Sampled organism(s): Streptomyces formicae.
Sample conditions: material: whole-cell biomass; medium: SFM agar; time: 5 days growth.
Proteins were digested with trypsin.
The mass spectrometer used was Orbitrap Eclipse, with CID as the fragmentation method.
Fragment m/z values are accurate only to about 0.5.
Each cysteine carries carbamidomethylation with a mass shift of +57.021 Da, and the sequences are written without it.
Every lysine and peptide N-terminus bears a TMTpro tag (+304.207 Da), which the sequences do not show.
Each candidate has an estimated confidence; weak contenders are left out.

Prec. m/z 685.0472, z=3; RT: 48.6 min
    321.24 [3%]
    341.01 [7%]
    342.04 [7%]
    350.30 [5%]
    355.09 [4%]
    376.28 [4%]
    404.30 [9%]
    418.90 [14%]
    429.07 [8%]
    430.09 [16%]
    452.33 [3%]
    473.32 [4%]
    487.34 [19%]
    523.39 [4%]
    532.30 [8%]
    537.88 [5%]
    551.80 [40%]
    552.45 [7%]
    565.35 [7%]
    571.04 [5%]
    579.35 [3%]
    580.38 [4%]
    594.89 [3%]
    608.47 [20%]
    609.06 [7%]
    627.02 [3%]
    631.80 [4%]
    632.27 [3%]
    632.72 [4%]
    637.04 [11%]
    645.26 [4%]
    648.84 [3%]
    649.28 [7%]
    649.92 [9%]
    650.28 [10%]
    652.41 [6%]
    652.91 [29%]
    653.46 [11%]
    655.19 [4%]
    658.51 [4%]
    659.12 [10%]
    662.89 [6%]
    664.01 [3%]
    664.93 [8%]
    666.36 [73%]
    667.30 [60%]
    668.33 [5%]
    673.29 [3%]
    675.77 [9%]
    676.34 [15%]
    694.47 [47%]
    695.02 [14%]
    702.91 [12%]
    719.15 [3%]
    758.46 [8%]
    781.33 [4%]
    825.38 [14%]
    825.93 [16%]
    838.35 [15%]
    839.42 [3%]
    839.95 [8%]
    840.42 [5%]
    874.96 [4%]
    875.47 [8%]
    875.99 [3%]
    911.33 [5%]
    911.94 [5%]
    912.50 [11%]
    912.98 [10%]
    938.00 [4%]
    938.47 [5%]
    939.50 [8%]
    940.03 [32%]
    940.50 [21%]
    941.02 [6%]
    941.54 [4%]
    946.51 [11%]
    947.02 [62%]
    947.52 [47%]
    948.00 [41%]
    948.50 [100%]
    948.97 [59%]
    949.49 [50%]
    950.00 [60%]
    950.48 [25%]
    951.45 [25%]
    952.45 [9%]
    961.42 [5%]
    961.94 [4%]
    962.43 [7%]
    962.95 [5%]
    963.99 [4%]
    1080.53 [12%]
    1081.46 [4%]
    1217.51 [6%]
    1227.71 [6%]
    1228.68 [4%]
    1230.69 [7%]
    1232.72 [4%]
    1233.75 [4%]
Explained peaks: a1 = 376.28 | b1 = 404.30 | b2^2 = 418.90 | b3^2 = 487.34 | b4^2 = 551.80 | b5^2 = 608.47 | b6^2 = 637.04 | y6 = 666.36 | b7^2 = 694.47 | b9^2 = 758.46 | y7 = 781.33 | y12^2 = 825.93 | y8 = 838.35 | y8 M+1 = 839.42 | b12^2 = 940.03 | y10 = 1080.53 | y10 M+1 = 1081.46 | y11 = 1217.51
Interpretation: VKHELGDGAYAER (confidence 99%)
Modifications: only the fixed ones
Molecular formula: C78[13C]14H147N21[15N]4O27
Precursor error: -2.5 ppm
Intensity explained: 25%
Source protein: Galactokinase (galK, A0A291QA35)
Protein's organism: Streptomyces formicae
Residues the ladder does not order: G8-A9, Y10-E12